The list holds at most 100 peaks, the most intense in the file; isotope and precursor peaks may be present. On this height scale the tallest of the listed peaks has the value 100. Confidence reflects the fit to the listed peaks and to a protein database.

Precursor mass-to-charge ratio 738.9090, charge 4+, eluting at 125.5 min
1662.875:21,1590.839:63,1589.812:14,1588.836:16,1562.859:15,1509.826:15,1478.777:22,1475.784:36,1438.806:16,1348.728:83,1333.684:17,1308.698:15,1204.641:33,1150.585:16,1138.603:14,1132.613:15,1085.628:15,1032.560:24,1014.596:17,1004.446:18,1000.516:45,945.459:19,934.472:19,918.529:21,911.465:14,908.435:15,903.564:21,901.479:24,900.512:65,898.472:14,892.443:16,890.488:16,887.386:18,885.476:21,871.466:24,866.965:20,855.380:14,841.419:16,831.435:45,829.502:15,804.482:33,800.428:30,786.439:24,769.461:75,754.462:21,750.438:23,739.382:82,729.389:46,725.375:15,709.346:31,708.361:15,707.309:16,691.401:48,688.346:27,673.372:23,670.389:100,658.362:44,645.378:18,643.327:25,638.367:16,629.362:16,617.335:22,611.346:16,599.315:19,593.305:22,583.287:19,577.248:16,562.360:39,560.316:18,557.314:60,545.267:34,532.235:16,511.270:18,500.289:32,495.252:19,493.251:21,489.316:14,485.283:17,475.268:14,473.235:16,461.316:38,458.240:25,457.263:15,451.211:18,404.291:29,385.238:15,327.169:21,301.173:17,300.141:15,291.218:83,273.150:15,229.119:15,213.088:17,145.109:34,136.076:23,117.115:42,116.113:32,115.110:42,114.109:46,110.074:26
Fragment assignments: 114.109: tag reporter, 115.110: tag reporter, 116.113: tag reporter, 117.115: tag reporter, 145.109: cleaved tag, 291.218: y(1), 327.169: b(2)-17, 404.291: y(2), 461.316: y(3), 493.251: b(12)^3, 562.360: y(4), 617.335: b(10)^2, 673.372: y(12)-17^2, 691.401: y(5), 750.438: b(5), 804.482: y(6), 829.502: b(6)-18, 831.435: b(14)^2, 866.965: b(15)^2, 900.512: b(7)-18, 901.479: b(16)-18^2, 903.564: y(7), 918.529: b(7), 1014.596: y(8)-18, 1348.728: b(11), 1590.839: b(13)
Peptide call: (itraq4)-QAIHRPAPAFDELAASTEVLETGIK(itraq4)
Certainty: very strong, 99%
Next best: none in contention
PTMs: an iTRAQ 4-plex tag on the N-terminus and an iTRAQ 4-plex tag on K25 | Calculated mass: 2951.5960 Da | Precursor mass error: +3.7 ppm | Matched intensity: 35% | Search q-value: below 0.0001 | From protein: ATP synthase subunit beta (atpD, A0A2W1K1F3) | Protein positions: 114-138 | Order not shown by the fragments: Q1-R5, P6-A7, P8-F10, S16-E18

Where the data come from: Organism(s): Acidithiobacillus ferrooxidans ATCC 53993. Sample conditions: strain: ATCC 53993; material: cells; itraq mix: control (114), adapted to 100 mM CdSO4 (115), 60 min shock in 75 mM CdSO4 (116). Proteolytic enzyme: trypsin. The spectra were recorded on TripleTOF 5600.